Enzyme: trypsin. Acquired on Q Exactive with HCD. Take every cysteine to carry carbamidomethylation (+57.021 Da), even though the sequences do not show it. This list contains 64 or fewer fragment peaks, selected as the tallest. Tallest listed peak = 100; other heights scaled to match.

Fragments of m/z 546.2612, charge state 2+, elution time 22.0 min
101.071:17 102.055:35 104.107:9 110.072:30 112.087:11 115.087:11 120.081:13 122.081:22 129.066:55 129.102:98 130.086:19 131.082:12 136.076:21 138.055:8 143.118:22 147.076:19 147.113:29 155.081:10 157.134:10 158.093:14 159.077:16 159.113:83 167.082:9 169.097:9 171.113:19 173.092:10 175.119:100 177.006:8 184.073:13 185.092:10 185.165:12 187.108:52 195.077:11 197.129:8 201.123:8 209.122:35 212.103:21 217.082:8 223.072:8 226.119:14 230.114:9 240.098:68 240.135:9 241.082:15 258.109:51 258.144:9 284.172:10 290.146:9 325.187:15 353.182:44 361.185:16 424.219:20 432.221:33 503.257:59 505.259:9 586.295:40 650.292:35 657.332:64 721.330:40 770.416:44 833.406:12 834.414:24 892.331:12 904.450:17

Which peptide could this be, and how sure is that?
EQLAM[Oxidation]AAADR, 0.99

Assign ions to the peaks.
{"y1": 175.119, "b2-H2O": 240.098, "y7-CH4SO": 657.332, "y5": 503.257, "b2": 258.109, "b3-H2O": 353.182, "y8-CH4SO": 770.416, "y7": 721.330, "y6-CH4SO": 586.295, "y6": 650.292, "a1": 102.055, "y4": 432.221, "y8": 834.414, "b4-H2O": 424.219, "imm Q": 101.071, "y3": 361.185, "b2-NH3": 241.082, "y1-NH3": 158.093, "imm R-NH3": 112.087, "y2": 290.146, "a2": 230.114}

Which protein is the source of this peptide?
Uncharacterized protein (BOX15_Mlig018399g1, A0A267GDZ2), residues 380 to 389 (shared; other genes: 4).

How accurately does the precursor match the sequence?
We calculate m/z 546.2611, so the error is +0.1 ppm.

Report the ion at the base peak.
m/z 175.119 represents y1, namely the last residue (R), charge 1+.

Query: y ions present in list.
y1, y2, y3, y4, y5, y6, y7 and y8.